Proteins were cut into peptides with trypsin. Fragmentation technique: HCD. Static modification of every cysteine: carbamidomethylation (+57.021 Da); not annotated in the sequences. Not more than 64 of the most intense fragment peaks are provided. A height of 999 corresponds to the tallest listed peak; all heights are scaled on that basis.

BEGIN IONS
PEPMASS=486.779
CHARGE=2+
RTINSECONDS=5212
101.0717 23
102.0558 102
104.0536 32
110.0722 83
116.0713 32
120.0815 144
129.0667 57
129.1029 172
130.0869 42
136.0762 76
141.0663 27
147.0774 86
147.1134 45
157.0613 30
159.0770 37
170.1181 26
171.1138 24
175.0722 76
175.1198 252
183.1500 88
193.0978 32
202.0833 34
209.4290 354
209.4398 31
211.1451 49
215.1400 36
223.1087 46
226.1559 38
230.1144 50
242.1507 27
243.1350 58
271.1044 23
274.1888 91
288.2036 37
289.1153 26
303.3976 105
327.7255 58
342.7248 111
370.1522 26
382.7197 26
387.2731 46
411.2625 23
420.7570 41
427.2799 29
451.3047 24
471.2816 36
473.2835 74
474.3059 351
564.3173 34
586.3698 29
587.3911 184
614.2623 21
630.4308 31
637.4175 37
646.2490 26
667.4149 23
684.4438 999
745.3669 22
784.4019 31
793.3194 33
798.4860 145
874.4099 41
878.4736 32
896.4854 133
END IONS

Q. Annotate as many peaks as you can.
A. 175.1198 -> y1 +R; 274.1888 -> y2 +V; 387.2731 -> y3 +I; 474.3059 -> y4 +S; 587.3911 -> y5 +L; 684.4438 -> y6 +P; 342.7248 -> y6 2+; 798.4860 -> y7 +N; 175.0722 -> b2 +SS; 289.1153 -> b3 +N; 667.4149 -> y6-NH3; 157.0613 -> b2-H2O; 271.1044 -> b3-H2O; 147.0774 -> a2; 183.1500 -> int. PL-CO; 202.0833 -> int. SN; 211.1451 -> int. PL; 411.2625 -> int. PLSI

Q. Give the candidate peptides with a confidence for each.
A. SSNPLSIVR
Conf.: 0.99

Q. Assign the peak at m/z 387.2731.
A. m/z 387.2731: y3, the last 3 residues (IVR), charge 1+.

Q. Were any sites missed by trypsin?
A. Zero.

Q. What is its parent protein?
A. GEO13367p1 (Tom6, Q6IGW6), residues 4 to 12.